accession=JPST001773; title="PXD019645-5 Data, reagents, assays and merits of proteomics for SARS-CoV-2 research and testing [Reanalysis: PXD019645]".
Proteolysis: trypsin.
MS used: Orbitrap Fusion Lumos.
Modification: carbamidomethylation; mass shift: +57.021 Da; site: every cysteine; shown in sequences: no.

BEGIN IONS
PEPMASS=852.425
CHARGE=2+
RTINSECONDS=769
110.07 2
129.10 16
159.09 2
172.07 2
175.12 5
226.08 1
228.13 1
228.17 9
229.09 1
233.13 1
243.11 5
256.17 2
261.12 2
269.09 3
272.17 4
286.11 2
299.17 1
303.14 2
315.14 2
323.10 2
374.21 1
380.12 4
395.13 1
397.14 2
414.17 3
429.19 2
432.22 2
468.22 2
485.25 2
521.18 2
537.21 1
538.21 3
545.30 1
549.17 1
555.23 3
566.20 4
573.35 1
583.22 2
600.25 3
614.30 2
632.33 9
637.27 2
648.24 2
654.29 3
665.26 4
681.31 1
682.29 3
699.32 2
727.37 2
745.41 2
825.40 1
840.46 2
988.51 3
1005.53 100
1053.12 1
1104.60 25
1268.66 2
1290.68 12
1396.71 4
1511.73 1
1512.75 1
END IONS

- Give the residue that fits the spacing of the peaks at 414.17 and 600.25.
  Between the peaks lies a gap of 186.08, matching tryptophan (W), for which the residue mass is 186.08.

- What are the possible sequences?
  GNNQWVPYISLQER
Conf.: 0.99

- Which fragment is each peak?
  1005.53 -> y8, 1104.60 -> y9, 1290.68 -> y10, 632.33 -> y5, 243.11 -> internal-NQ, 175.12 -> y1, 600.25 -> b5, 988.51 -> y8-17, 682.29 -> b6-17, 414.17 -> b4, 269.09 -> b3-17, 429.19 -> internal-NQW, 745.41 -> y6, 286.11 -> b3, 172.07 -> b2, 699.32 -> b6, 432.22 -> y3, 315.14 -> internal-QW, 583.22 -> b5-17, 159.09 -> imm W, 397.14 -> b4-17, 261.12 -> internal-PY, 545.30 -> y4, 374.21 -> internal-PYI, 1511.73 -> b13-18, 229.09 -> internal-NN, 681.31 -> b6-18, 233.13 -> internal-PY-28